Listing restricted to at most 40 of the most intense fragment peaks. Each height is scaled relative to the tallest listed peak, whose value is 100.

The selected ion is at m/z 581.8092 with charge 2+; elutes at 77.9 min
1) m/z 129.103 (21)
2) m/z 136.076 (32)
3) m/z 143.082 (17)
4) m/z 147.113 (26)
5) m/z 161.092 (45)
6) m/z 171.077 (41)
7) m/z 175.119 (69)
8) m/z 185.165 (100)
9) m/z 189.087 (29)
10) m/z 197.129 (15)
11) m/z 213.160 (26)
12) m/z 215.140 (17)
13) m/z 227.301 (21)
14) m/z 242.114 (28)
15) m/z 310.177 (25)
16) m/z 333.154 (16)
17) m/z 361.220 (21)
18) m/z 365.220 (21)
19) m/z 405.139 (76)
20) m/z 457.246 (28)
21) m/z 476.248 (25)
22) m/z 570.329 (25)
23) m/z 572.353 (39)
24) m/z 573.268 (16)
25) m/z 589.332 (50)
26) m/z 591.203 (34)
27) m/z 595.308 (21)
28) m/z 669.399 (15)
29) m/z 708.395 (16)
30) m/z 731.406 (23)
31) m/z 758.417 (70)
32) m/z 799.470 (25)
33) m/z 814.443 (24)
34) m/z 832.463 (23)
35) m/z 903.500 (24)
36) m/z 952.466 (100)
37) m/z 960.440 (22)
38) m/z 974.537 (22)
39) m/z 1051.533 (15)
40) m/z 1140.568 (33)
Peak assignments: 147.113 -> y1 +K, 310.177 -> y2 +Y, 457.246 -> y3 +F, 570.329 -> y4 +L, 669.399 -> y5 +V, 832.463 -> y6 +Y, 903.500 -> y7 +A, 974.537 -> y8 +A, 189.087 -> b2 +TS, 129.103 -> y1-H2O, 171.077 -> b2-H2O, 242.114 -> b3-H2O, 161.092 -> a2, 136.076 -> immonium Y
Best hit: TSAAYVLFYK
Est. probability: 99%
Also possible: none
Molecular formula: C57H83N11O15
Error: -2.7 ppm
Share of listed intensity explained: 30%

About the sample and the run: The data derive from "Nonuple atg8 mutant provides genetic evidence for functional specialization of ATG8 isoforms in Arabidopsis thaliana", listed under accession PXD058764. Sample: Arabidopsis thaliana. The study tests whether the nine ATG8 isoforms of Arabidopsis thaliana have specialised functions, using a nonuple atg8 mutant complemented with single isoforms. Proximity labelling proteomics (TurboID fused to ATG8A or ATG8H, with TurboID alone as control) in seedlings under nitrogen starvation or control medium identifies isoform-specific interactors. Sample conditions: strain: Col-0; material: seedlings, 7-day-old; extract: streptavidin pull-down of biotinylated proteins, on-bead trypsin digest. Proteolysis: trypsin. MS instrument: Orbitrap Exploris 480 | fragmentation: HCD.